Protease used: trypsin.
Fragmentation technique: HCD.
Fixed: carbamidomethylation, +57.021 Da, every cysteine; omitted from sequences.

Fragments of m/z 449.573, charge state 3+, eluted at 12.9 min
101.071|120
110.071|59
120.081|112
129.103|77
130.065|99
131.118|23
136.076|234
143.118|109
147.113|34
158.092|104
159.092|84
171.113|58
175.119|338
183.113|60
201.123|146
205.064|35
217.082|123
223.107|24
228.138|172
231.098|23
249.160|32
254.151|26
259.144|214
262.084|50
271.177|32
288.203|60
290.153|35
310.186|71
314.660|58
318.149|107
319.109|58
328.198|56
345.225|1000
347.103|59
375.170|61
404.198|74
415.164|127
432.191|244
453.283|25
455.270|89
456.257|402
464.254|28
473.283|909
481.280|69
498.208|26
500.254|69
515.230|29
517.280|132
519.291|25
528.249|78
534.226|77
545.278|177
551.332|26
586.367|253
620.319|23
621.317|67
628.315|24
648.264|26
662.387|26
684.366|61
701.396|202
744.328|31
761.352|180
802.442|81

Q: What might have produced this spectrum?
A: LNM[+15.9949]GITDLQGLR
Probability correct: 99%

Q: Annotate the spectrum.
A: y1 +R at 175.119 | y2 +L at 288.203 | y3 +G at 345.225 | y4 +Q at 473.283 | y5 +L at 586.367 | y6 +D at 701.396 | y7 +T at 802.442 | b2 +LN at 228.138 | b3 +M[+15.9949] at 375.170 | b4 +G at 432.191 | b5 +I at 545.278 | b7 +TD at 761.352 | y1-17 at 158.092 | y2-17 at 271.177 | y3-17 at 328.198 | y4-18 at 455.270 | y4-17 at 456.257 | y6-17 at 684.366 | b4-17 at 415.164 | b5-64 at 481.280 | b5-17 at 528.249 | b6-18 at 628.315 | b7-17 at 744.328 | a4 at 404.198 | a5 at 517.280 | int. GI-28 at 143.118 | int. GI at 171.113 | int. M[+15.9949]G at 205.064 | int. TD at 217.082 | int. NM[+15.9949] at 262.084 | int. M[+15.9949]GI at 318.149 | int. NM[+15.9949]G at 319.109 | immonium Q at 101.071

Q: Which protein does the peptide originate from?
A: Complement C4-A (C4A, P0C0L4), residues 326 to 337; the same sequence is also encoded elsewhere (other genes: 1).

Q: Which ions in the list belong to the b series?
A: b2, b3, b4, b5 and b7.

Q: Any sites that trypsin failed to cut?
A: None.